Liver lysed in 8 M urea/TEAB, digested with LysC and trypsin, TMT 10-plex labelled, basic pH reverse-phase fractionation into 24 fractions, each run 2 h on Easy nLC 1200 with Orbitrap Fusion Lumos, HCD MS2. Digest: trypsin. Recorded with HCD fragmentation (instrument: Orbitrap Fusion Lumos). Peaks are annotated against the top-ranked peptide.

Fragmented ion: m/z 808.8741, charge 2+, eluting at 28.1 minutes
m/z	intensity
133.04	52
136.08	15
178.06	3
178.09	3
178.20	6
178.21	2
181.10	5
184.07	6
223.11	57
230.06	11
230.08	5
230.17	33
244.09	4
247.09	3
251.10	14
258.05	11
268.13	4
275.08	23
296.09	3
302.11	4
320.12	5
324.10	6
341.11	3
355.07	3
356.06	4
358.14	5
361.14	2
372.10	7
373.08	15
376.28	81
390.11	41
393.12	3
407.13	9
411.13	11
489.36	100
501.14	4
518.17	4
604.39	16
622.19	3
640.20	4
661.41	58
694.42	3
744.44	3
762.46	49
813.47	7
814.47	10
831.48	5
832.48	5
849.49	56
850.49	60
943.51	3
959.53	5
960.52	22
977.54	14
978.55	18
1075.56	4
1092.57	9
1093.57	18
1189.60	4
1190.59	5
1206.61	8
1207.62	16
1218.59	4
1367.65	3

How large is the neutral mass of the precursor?
In daltons, 1615.734, from (m/z − 1.00728) × 2.

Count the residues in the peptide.
It contains 12 residues.

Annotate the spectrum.
Imm-C(cam) (133.04), Imm-Y (136.08), a2 (223.11), int. ND (230.08), whole tag (230.17), int. DQ (244.09), int. C(+57.02)N-CO (247.09), b2 (251.10), int. C(+57.02)N (275.08), int. YC(+57.02) (324.10), int. NDQ (358.14), int. STGD (361.14), y1 (376.28), int. C(+57.02)ND (390.11), b3-H2O (393.12), b3 (411.13), y2 (489.36), int. C(+57.02)NDQ (518.17), y3 (604.39), b5-H2O (622.19), b5 (640.20), y4 (661.41), y5-H2O (744.44), y5 (762.46), y6-H2O (831.48), y6-H2O 13C (832.48), y6 (849.49), y6 13C (850.49), y7-H2O (959.53), y7-NH3 (960.52), y7 (977.54), y8 (1092.57), y9-NH3 (1189.60), y9 (1206.61)

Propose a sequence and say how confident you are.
{"SYC(+57.02)NDQSTGDIK(+229.16)": "99%"}

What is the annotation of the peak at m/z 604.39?
The ion y3 accounts for m/z 604.39: the last 3 residues (DIK), charge 1+.

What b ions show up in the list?
b2, b3 and b5.

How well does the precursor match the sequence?
The deviation from the calculated m/z of 808.8748 is -0.9 ppm.

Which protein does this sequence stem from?
Hypoxanthine-guanine phosphoribosyltransferase (Hprt1, P00493), residues 104 to 115.